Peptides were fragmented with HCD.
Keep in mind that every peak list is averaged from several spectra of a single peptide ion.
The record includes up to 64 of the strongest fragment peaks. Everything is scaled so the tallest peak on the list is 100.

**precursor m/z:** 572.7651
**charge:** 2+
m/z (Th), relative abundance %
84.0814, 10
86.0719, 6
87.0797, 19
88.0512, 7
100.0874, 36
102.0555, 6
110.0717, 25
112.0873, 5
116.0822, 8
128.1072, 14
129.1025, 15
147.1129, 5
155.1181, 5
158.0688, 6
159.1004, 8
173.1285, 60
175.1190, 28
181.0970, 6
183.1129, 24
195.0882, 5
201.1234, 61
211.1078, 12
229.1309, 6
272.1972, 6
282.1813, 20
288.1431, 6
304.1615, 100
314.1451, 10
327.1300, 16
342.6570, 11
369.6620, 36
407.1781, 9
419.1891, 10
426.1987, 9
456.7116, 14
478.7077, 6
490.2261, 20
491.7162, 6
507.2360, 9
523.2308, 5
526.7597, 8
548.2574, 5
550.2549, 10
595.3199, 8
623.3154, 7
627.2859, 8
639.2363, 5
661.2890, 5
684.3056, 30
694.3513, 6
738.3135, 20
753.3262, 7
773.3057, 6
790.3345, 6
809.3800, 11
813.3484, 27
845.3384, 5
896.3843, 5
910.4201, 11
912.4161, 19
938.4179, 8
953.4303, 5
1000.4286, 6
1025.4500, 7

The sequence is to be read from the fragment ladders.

A neutral mass of 1143.516 Da follows from the precursor at m/z 572.7651 with charge 2+.

y ions in order from the C-terminus, measured from water plus a proton (19.018):
y1 175.1190: +156.1012 = R
y2 304.1615: +129.0425 = E
y3 419.1891: +115.0276 = D
y4 490.2261: +71.0370 = A
y5 627.2859: +137.0598 = H
y6 684.3056: +57.0197 = G
y7 813.3484: +129.0428 = E
Delta mass, final y ion to intact peptide (MH+): 331.17 = a gap (residues unknown)

What the steps support is [331.17 Da]EGHADER; they leave the rest open.

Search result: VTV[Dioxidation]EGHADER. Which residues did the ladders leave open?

331.17: VTV[Dioxidation], 331.174 by calculation
The peptide's calculated mass is 1143.516 Da.

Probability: 99%
Ions assigned:
175.1190 → y(1)
304.1615 → y(2)
419.1891 → y(3)
490.2261 → y(4)
627.2859 → y(5)
314.1451 → y(5)++
684.3056 → y(6)
342.6570 → y(6)++
813.3484 → y(7)
407.1781 → y(7)++
523.2308 → y(9)++
201.1234 → b(2)
183.1129 → b(2)-H2O
173.1285 → a(2)
195.0882 → int GH
102.0555 → immonium E
110.0717 → immonium H
112.0873 → immonium R-NH3